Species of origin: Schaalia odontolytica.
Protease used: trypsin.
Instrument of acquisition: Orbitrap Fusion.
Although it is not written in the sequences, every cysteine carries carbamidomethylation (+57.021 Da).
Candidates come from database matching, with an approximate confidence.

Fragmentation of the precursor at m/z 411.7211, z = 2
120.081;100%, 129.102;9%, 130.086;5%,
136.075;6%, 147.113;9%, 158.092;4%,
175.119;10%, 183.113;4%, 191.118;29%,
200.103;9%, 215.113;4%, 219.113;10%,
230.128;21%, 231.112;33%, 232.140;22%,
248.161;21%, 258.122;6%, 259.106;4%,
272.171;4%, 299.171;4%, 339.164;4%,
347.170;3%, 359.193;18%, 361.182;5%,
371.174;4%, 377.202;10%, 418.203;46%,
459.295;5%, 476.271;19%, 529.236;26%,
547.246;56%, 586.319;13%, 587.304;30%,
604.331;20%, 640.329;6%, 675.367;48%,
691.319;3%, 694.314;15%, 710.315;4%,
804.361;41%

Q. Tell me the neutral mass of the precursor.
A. 821.428 Da, the result of (m/z minus 1.00728) times 2.

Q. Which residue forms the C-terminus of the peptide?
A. It is lysine (K).

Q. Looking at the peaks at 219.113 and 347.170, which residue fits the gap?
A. It works out to 128.057, which fits glutamine (Q) (residue mass 128.059).

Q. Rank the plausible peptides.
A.
1. FAQVETK (prob. 99%)

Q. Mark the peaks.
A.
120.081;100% imm(F), 129.102;9% y1-H2O, 130.086;5% y1-NH3,
136.075;6% n/a, 147.113;9% y1, 158.092;4% n/a,
175.119;10% n/a, 183.113;4% n/a, 191.118;29% a2,
200.103;9% int AQ, 215.113;4% n/a, 219.113;10% b2,
230.128;21% y4-NH3 2+, 231.112;33% n/a, 232.140;22% n/a,
248.161;21% y2, 258.122;6% n/a, 259.106;4% n/a,
272.171;4% n/a, 299.171;4% int AQV, 339.164;4% n/a,
347.170;3% b3, 359.193;18% y3-H2O, 361.182;5% n/a,
371.174;4% n/a, 377.202;10% y3, 418.203;46% n/a,
459.295;5% n/a, 476.271;19% y4, 529.236;26% n/a,
547.246;56% n/a, 586.319;13% y5-H2O, 587.304;30% y5-NH3,
604.331;20% y5, 640.329;6% n/a, 675.367;48% y6,
691.319;3% n/a, 694.314;15% n/a, 710.315;4% n/a,
804.361;41% n/a

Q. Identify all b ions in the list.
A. b2 and b3.

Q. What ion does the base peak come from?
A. At m/z 120.081 the ion is imm(F), which denotes the immonium ion of phenylalanine.

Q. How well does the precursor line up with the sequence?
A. That is an error of -0.8 ppm, since the calculated m/z is 411.7214.